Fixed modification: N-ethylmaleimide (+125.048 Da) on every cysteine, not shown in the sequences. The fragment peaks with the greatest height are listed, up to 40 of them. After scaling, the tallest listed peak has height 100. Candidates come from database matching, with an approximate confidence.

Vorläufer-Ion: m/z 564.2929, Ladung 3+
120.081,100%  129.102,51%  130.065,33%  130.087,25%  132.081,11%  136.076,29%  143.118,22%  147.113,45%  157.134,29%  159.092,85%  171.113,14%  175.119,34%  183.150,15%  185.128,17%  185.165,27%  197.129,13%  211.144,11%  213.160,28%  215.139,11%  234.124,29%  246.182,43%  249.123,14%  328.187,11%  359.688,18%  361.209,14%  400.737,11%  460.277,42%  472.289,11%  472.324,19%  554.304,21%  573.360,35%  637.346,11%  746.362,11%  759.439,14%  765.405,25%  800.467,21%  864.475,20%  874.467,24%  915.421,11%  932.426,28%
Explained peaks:
m/z 147.113: y1
m/z 246.182: y2
m/z 361.209: y3
m/z 460.277: y4
m/z 573.360: y5
m/z 759.439: y6
m/z 874.467: y7
m/z 746.362: b6
m/z 932.426: b8
m/z 129.102: y1-H2O
m/z 130.087: y1-NH3
m/z 185.165: int(LV-CO)
m/z 213.160: int(LV)
m/z 328.187: int(LVD)
m/z 120.081: Imm-F
m/z 159.092: Imm-W
Proposed peptides:
* IFHNSFADWLVDVK - secure
Calculated mass: 1689.8515 Da
Bond coverage: 8 of 13
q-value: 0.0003
Neutral mass: 1689.857 Da
Order not fixed by the main ion series: I1-F6

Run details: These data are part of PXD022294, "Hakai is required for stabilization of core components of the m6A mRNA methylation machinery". The sample under study is from Drosophila melanogaster. Experimental condition: strain: S2R+; material: cells; genotype: control knockdown (lacZ dsRNA). Cleavage enzyme: trypsin. Run on Q Exactive Plus, fragmented with HCD.